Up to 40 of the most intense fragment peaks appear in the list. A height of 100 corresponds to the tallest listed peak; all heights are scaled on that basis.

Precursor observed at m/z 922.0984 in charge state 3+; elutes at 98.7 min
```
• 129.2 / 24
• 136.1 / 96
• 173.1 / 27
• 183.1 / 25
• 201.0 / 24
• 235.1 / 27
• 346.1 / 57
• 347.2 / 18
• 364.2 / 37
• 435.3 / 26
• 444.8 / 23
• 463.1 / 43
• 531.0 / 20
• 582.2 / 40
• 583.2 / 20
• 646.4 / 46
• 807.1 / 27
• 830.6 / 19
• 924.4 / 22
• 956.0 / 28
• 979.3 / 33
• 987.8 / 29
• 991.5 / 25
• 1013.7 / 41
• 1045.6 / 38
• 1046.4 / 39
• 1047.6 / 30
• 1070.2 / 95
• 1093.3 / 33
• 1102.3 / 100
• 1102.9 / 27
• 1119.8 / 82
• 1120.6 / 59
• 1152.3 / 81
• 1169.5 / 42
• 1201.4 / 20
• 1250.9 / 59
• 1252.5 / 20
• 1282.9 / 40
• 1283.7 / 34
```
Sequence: VTYVVLDEADRMFDMGFEPQVM[+15.9949]R (0.90)
Chemical formula: C121H186N30O38S3 | Precursor mass error: +1.0 ppm | Cleavages seen: 9 of 22 | Neutral mass: 2763.273 Da
What each peak is: y(5) (646.4) | y(8) (979.3) | y(13)^2+ (830.6) | y(16)^2+ (987.8) | y(17)^2+ (1045.6) | y(18)^2+ (1102.3) | y(20)^2+ (1201.4) | y(21)^2+ (1282.9) | b(2) (201.0) | b(3) (364.2) | b(4) (463.1) | b(2)-H2O (183.1) | b(3)-H2O (346.1) | a(2) (173.1) | a(4) (435.3) | imm. Y (136.1)

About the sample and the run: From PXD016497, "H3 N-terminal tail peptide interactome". Sample species: Xenopus laevis. Sample details: material: egg extract; extract: biotinylated H3.3 N-terminal tail peptide pull-down, streptavidin beads. Protein cleavage by trypsin. Instrument used: Orbitrap Fusion. Fragmentation used: HCD. The fragment scans are low resolution (about ±0.5 m/z).